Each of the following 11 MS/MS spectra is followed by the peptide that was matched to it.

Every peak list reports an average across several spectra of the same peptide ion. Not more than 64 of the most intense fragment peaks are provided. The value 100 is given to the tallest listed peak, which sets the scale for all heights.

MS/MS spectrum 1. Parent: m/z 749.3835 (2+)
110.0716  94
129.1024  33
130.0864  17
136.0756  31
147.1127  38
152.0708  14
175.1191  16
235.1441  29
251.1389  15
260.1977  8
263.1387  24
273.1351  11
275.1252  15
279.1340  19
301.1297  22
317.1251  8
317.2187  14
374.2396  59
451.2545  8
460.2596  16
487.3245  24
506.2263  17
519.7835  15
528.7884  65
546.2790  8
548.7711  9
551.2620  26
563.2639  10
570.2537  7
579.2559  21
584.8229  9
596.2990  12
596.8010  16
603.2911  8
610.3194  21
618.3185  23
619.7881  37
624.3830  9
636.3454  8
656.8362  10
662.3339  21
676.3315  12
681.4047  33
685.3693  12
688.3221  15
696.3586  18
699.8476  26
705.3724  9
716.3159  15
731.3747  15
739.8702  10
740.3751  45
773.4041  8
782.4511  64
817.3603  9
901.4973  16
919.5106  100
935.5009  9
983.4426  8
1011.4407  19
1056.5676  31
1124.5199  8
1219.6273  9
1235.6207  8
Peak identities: {"y1": 147.1127, "y2": 260.1977, "y3": 317.2187, "y4": 374.2396, "y5": 487.3245, "y6": 624.3830, "y7": 681.4047, "y8": 782.4511, "y9": 919.5106, "y9²⁺": 460.2596, "y10": 1056.5676, "y10²⁺": 528.7884, "y11": 1235.6207, "y11²⁺": 618.3185, "y12²⁺": 699.8476, "b2": 263.1387, "b4": 579.2559, "b5": 716.3159, "b6": 817.3603, "b8": 1011.4407, "b8²⁺": 506.2263, "b9": 1124.5199, "b11²⁺": 619.7881, "b12²⁺": 676.3315, "y1-H2O": 129.1024, "y1-NH3": 130.0864, "y9-H2O": 901.4973, "y9-H2O²⁺": 451.2545, "y10-H2O²⁺": 519.7835, "a2": 235.1441, "a4": 551.2620, "a5": 688.3221, "a8": 983.4426, "parent-H2O²⁺": 740.3751, "internal-HH": 275.1252, "internal-Y[Oxidation]H": 317.1251, "imm(H)": 110.0716, "imm(Y)": 136.0756}
Leading candidate: VYY[Oxidation]HHTGHIGGIK (almost certain)
Intensity explained: 76% | Bonds covered: 12 of 12 | Protein's organism: Escherichia coli

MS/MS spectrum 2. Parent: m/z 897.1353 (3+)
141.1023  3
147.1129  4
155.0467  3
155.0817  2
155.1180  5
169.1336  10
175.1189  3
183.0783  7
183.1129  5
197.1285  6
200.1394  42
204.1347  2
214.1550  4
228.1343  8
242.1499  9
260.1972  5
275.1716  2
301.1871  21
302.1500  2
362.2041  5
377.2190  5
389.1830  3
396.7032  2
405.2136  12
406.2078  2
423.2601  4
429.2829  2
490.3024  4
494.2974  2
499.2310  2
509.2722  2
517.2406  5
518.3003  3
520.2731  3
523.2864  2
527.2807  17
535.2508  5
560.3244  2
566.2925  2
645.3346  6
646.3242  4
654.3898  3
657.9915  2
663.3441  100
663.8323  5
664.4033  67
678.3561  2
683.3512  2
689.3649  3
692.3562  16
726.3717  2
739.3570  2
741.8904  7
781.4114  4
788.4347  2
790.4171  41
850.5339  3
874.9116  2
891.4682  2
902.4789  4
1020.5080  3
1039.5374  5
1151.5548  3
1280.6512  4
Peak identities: {"y1": 147.1129, "y2": 204.1347, "y3": 301.1871, "y4": 429.2829, "y5": 560.3244, "y6": 689.3649, "y7": 788.4347, "y8": 902.4789, "y9": 1039.5374, "y9²⁺": 520.2731, "y13²⁺": 692.3562, "y14²⁺": 741.8904, "y15²⁺": 790.4171, "b2": 155.0817, "y13-H2O²⁺": 683.3512, "y15-H2O²⁺": 781.4114, "b7-CH4SO": 663.3441, "b12-NH3²⁺": 645.3346, "parent-NH3³⁺": 891.4682, "internal-EMK": 389.1830}
Leading candidate: PGNTLPM[Oxidation]RNIPVGSTVHNVEMKPGK (almost certain)
Intensity explained: 45% | Bonds covered: 13 of 24 | Protein's organism: Escherichia coli

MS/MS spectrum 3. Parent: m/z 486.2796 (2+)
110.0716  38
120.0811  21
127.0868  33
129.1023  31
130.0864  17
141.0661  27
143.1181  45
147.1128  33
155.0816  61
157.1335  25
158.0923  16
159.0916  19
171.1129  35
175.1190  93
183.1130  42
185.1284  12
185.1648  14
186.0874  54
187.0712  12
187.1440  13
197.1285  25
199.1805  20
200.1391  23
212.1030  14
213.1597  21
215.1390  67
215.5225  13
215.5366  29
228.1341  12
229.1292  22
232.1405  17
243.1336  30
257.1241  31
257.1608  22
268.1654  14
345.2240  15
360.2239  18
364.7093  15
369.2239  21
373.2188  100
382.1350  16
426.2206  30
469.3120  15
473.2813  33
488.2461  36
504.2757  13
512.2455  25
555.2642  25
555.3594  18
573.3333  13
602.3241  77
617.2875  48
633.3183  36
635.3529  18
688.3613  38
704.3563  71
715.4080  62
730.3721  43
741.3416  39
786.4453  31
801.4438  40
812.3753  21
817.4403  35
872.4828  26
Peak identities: {"y1": 147.1128, "y3": 360.2239, "y5": 573.3333, "y6": 688.3613, "y7": 801.4438, "y8": 872.4828, "b2": 171.1129, "y1-H2O": 129.1023, "y1-NH3": 130.0864, "a2": 143.1181}
Leading candidate: VALDNVNVK (highly likely)
Intensity explained: 15% | Bonds covered: 6 of 8

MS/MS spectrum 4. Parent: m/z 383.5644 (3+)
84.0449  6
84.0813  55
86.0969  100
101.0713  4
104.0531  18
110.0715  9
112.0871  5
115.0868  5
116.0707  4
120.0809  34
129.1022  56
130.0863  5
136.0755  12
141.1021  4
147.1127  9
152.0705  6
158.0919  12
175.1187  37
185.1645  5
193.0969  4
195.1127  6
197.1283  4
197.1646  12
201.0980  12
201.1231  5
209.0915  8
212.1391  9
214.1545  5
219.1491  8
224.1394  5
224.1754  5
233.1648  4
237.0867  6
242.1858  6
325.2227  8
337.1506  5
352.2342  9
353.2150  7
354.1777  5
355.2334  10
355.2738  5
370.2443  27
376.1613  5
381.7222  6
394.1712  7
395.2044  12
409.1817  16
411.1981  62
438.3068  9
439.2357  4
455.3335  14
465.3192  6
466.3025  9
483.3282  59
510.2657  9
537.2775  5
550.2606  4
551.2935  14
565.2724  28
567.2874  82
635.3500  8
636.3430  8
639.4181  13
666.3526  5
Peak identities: {"y1": 175.1187, "y2": 354.1777, "y3": 411.1981, "y4": 510.2657, "y5": 567.2874, "y6": 666.3526, "b2": 242.1858, "b3": 370.2443, "b4": 483.3282, "b6": 639.4181, "y1-NH3": 158.0919, "y2-NH3": 337.1506, "y3-NH3": 394.1712, "y5-NH3": 550.2606, "b2-H2O": 224.1754, "b3-H2O": 352.2342, "b3-NH3": 353.2150, "b4-H2O": 465.3192, "b4-NH3": 466.3025, "b4-H2O²⁺": 233.1648, "a4": 455.3335, "internal-GY[Oxidation]-CO": 209.0915, "internal-GY[Oxidation]": 237.0867, "internal-LQL": 355.2334, "imm(Q-NH3)": 84.0449, "imm(K-NH3)": 84.0813, "imm(L/I)": 86.0969, "imm(Q)": 101.0713, "imm(R-NH3)": 112.0871, "imm(Y)": 136.0755}
Leading candidate: KLQLVGVGY[Oxidation]R (almost certain)
Intensity explained: 63% | Bonds covered: 8 of 9 | Protein's organism: Escherichia coli

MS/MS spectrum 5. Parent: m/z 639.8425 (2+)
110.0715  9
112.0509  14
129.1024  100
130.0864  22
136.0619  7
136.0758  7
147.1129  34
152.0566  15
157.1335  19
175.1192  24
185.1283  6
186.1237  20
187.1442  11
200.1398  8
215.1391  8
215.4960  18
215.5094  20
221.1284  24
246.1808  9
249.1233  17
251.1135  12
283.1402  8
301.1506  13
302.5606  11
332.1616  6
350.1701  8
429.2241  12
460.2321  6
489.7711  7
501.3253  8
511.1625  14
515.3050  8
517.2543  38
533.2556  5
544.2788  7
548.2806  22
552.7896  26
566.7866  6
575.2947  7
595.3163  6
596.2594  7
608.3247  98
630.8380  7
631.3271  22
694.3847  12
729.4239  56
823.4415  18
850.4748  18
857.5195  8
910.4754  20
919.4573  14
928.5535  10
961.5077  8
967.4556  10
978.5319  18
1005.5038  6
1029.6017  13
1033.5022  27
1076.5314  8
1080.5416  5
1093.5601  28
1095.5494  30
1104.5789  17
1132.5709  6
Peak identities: {"y5": 595.3163, "y6": 694.3847, "y8": 850.4748, "y9": 978.5319, "y9²⁺": 489.7711, "y10": 1093.5601, "b2": 186.1237, "b3": 301.1506, "y9-NH3": 961.5077, "y10-NH3": 1076.5314, "b3-H2O": 283.1402, "parent-H2O²⁺": 630.8380, "parent-NH3²⁺": 631.3271}
Leading candidate: GKDQGVVVNNVK + a sodium ion in place of a proton (+21.982 Da) (site open) (highly likely)
Protein's organism: Escherichia coli

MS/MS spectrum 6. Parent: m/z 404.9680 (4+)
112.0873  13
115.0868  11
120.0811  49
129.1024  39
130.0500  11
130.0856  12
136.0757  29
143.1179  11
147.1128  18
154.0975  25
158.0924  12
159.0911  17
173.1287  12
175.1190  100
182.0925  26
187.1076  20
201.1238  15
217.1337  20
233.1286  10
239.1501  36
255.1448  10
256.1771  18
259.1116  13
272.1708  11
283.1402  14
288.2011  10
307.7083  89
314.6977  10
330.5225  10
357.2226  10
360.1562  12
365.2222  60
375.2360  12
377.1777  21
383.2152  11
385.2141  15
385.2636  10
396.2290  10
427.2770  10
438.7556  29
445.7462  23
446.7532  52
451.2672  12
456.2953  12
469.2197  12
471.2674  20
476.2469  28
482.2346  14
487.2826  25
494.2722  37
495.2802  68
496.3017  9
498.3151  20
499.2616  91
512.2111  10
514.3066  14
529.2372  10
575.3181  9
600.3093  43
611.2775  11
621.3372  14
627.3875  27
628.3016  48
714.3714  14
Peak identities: {"y1": 175.1190, "y5²⁺": 307.7083, "y6²⁺": 365.2222, "y7²⁺": 446.7532, "y8²⁺": 495.2802, "y8³⁺": 330.5225, "b2": 256.1771, "b4": 499.2616, "b5": 628.3016, "y1-NH3": 158.0924, "y3-NH3": 427.2770, "y4-NH3": 498.3151, "b2-NH3": 239.1501, "b2-NH3²⁺": 120.0811, "b4-NH3": 482.2346, "b5-NH3": 611.2775, "a3": 357.2226, "a4": 471.2674, "a5": 600.3093, "internal-RENE": 529.2372, "imm(R-NH3)": 112.0873}
Leading candidate: VRENEPF[Oxidation]DVALRR (almost certain)
Intensity explained: 53% | Bonds covered: 7 of 12 | Protein's organism: Escherichia coli

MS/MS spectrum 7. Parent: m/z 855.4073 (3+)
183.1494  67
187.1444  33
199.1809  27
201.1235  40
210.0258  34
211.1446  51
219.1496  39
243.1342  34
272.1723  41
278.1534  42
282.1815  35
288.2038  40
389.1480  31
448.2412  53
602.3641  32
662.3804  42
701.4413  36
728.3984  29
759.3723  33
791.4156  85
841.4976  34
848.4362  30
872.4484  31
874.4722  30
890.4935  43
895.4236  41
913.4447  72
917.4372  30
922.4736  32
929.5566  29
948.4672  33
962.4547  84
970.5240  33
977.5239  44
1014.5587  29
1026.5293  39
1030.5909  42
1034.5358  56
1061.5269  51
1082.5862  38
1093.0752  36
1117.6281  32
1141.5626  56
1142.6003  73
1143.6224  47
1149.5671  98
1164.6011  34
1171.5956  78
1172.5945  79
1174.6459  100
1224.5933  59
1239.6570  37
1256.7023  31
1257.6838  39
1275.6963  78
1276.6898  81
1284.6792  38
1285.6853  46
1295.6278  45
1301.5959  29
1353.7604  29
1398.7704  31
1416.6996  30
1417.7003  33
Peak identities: {"y4": 448.2412, "y6": 662.3804, "y7": 791.4156, "y8": 890.4935, "y9": 977.5239, "y10": 1034.5358, "y11": 1149.5671, "b8": 913.4447, "b9": 1026.5293, "b10": 1141.5626, "b8-H2O": 895.4236, "a2": 219.1496}
Leading candidate: FVDEHTLALDC[Carboxymethyl]LDGSVETLTAEK (highly likely)
Intensity explained: 23% | Bonds covered: 10 of 22

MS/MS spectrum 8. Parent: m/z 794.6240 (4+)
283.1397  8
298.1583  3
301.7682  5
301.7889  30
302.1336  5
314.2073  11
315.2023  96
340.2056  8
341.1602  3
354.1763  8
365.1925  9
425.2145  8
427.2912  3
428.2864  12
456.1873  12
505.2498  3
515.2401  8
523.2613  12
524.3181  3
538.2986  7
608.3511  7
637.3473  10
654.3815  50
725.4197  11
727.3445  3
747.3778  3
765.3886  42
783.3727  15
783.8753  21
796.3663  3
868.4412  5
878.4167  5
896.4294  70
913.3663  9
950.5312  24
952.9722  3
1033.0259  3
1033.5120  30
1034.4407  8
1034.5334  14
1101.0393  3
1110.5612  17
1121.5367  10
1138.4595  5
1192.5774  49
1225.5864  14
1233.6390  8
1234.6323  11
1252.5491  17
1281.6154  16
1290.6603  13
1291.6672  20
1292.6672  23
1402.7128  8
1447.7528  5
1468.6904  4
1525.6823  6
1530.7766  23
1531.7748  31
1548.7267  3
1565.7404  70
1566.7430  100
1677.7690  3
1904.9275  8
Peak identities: {"y3": 315.2023, "y4": 428.2864, "y6": 654.3815, "y7": 725.4197, "y9": 950.5312, "y10": 1110.5612, "y11": 1225.5864, "y13": 1468.6904, "y14": 1565.7404, "y14²⁺": 783.3727, "b4": 365.1925, "y14-NH3": 1548.7267, "b6-H3PO4": 505.2498, "b8-H3PO4": 747.3778, "b9-H3PO4": 878.4167, "b23-H2O²⁺": 1252.5491, "internal-QPG": 283.1397, "internal-PGW": 341.1602, "internal-PGWD": 456.1873, "y14²⁺+i": 783.8753, "y14+i": 1566.7430}
Leading candidate: GHAVS[Phospho]ALEMPQAPLQPGWDC[Carbamidomethyl]PQAPEIPAK (highly likely)
Intensity explained: 47% | Bonds covered: 10 of 28 | Protein's organism: Escherichia coli

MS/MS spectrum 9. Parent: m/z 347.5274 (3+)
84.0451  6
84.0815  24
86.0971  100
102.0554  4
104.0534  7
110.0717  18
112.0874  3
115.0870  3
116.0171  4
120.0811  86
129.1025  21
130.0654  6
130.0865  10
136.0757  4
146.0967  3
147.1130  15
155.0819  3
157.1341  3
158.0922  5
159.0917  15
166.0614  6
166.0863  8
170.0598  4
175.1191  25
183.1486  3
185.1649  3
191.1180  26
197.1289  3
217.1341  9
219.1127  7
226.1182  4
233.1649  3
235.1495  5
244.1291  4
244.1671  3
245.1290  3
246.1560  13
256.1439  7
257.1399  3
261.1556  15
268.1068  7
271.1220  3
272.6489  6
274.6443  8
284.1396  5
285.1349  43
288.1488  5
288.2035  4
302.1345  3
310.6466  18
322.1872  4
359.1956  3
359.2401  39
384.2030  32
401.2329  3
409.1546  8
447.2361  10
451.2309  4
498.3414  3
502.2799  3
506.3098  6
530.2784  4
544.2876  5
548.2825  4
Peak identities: {"y1": 147.1130, "y2": 261.1556, "y3": 447.2361, "y4": 544.2876, "y4²⁺": 272.6489, "b2": 285.1349, "b3": 384.2030, "y1-H2O": 129.1025, "y1-NH3": 130.0865, "y2-NH3": 244.1291, "a2": 257.1399, "internal-PW-CO": 256.1439, "internal-PW": 284.1396, "imm(K-NH3)": 84.0815, "imm(L/I)": 86.0971, "imm(H)": 110.0717, "imm(F)": 120.0811, "imm(W)": 159.0917}
Leading candidate: FHVLPWNK (almost certain)
Intensity explained: 58% | Bonds covered: 6 of 7 | Protein's organism: Escherichia coli

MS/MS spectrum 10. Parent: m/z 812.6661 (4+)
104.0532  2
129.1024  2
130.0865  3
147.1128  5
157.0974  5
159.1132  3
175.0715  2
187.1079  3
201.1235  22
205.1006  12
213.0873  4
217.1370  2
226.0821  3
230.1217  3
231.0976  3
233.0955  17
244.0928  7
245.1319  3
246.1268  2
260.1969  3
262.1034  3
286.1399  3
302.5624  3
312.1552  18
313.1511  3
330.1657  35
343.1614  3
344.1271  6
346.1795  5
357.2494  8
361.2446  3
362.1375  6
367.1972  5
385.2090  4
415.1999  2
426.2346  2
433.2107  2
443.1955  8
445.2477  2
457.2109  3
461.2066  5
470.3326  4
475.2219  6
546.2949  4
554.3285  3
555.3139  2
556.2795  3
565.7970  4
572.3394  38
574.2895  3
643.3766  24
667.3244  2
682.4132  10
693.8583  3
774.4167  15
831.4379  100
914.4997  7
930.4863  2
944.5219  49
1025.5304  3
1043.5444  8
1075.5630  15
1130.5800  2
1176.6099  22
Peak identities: {"y1": 147.1128, "y2": 260.1969, "y3": 361.2446, "y5": 572.3394, "y6": 643.3766, "y7": 774.4167, "y8": 831.4379, "y9": 944.5219, "y10": 1075.5630, "y11": 1176.6099, "y1-H2O": 129.1024, "y1-NH3": 130.0865, "y5-H2O": 554.3285, "y5-NH3": 555.3139, "y13-H2O²⁺": 693.8583, "internal-TM-CO": 205.1006, "internal-ET-H2O": 213.0873, "internal-ML-CO": 217.1370, "internal-ET": 231.0976, "internal-TM": 233.0955, "internal-ML": 245.1319, "internal-VET-H2O": 312.1552, "internal-PNT": 313.1511, "internal-VET": 330.1657, "internal-ETM-H2O": 344.1271, "internal-TML": 346.1795, "internal-ETM": 362.1375, "internal-PNTL": 426.2346, "internal-VETM": 461.2066, "internal-ETML": 475.2219, "imm(M)": 104.0532}
Leading candidate: M[Oxidation]HGPQEVAFANKLFTRVETMLGMAPNTLK (highly likely)
Intensity explained: 74% | Bonds covered: 10 of 28

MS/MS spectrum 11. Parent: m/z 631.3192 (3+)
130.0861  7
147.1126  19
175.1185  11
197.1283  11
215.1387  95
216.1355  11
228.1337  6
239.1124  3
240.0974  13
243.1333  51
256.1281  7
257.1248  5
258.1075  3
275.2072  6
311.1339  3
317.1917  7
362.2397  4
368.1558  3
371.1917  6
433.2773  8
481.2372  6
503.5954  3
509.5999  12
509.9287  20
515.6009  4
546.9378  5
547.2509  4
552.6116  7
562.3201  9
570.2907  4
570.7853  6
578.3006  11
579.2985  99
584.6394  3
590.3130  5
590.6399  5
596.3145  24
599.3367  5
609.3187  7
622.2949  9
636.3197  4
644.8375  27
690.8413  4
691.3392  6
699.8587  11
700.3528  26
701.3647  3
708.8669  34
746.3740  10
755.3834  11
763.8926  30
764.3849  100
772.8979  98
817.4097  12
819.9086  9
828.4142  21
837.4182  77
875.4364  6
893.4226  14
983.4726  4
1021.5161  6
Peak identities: {"y1": 147.1126, "y2": 275.2072, "y3": 362.2397, "y4": 433.2773, "y5": 562.3201, "y7": 764.3849, "y8": 893.4226, "y9": 1021.5161, "b2": 243.1333, "b3": 371.1917, "b5": 570.2907, "y1-NH3": 130.0861, "y7-H2O": 746.3740, "b4-H2O": 481.2372, "a2": 215.1387}
Leading candidate: LEQQALM[Carbamidomethyl]KESDEASKK (almost certain)
Intensity explained: 33% | Bonds covered: 11 of 15 | Protein's organism: Escherichia coli

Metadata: Organism of origin: Escherichia coli. Ion dissociation was performed by HCD.